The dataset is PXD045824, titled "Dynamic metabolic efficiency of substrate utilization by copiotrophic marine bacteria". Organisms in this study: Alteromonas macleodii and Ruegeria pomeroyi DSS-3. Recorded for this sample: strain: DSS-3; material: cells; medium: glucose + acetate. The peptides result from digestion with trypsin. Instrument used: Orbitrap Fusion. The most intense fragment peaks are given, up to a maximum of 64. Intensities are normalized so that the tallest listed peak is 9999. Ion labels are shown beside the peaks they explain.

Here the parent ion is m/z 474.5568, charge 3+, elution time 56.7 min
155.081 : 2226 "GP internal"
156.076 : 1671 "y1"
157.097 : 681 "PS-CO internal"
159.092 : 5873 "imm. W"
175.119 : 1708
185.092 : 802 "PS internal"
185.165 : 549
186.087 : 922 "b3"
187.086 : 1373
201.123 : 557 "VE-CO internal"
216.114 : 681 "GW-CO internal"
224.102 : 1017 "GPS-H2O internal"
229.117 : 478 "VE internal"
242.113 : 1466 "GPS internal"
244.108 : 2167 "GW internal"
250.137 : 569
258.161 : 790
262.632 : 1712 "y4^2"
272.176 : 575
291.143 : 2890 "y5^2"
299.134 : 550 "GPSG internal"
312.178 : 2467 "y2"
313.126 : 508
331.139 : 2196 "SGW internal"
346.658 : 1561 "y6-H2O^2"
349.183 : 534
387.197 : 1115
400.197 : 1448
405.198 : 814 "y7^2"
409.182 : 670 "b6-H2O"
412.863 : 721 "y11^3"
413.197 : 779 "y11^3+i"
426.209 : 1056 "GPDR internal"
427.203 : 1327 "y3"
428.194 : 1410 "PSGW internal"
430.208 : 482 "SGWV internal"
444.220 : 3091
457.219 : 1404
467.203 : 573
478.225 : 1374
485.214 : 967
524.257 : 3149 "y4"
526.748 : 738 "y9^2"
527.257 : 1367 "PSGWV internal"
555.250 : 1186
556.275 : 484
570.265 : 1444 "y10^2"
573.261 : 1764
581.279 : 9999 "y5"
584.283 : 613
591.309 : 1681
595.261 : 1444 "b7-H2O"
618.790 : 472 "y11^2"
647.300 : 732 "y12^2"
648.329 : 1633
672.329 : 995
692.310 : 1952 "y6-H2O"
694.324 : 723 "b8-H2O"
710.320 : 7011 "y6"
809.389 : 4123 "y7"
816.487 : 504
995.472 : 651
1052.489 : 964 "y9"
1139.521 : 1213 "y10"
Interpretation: GAGPSGWVEGPDRH - 99%
Mods: none
Molecular formula: C61H88N20O20
Precursor mass error: +0.1 ppm
Share of listed intensity explained: 74%
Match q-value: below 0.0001
From protein: FxsA (fxsA, Q5LLN5)
Taxon: Ruegeria pomeroyi